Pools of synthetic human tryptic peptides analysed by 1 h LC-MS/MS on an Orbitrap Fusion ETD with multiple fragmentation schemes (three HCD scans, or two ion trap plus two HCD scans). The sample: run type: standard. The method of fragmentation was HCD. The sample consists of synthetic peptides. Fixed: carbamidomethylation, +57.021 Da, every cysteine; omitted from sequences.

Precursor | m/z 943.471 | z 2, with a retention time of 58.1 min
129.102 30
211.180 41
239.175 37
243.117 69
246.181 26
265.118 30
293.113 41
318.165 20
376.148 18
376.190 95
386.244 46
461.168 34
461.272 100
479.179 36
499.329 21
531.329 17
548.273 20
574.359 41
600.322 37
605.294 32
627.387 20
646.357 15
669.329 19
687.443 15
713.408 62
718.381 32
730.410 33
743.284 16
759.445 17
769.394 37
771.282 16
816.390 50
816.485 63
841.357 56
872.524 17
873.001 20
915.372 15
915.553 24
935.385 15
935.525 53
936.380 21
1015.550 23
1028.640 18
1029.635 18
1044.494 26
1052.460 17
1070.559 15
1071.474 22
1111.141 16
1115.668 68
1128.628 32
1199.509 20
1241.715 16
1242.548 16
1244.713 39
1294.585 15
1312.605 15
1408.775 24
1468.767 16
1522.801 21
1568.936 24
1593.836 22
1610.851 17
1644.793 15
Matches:
1) EYADYESLVEIISQKV	99%
Mods: none
Molecular formula: C85H132N18O30
Cleavages seen: 12 of 15
Observed mass: 1884.927 Da
Assignments:
m/z 246.181: y_2+
m/z 265.118: a_2+
m/z 293.113: b_2+
m/z 461.168: b_4-H2O+
m/z 461.272: y_4+
m/z 479.179: b_4+
m/z 574.359: y_5+
m/z 687.443: y_6+
m/z 771.282: b_6+
m/z 816.485: y_7+
m/z 915.553: y_8+
m/z 1028.640: y_9+
m/z 1029.635: y_9+ M+1
m/z 1052.460: b_9-H2O+
m/z 1115.668: y_10+
m/z 1199.509: b_10+
m/z 1244.713: y_11+
m/z 1294.585: b_11-H2O+
m/z 1312.605: b_11+
m/z 1522.801: y_13+
m/z 1593.836: y_14+
Probably co-isolated: AAKFLDIIDAVKLLNNE, charge 2, m/z 944.03; its peaks: y_3+ 376.148, b_5+ 531.329, b_6+ 646.357, y_6+ 730.410, b_7+ 759.445, b_8+ 872.524, y_9+ 1015.550, y_10+ 1128.628, y_11+ 1241.715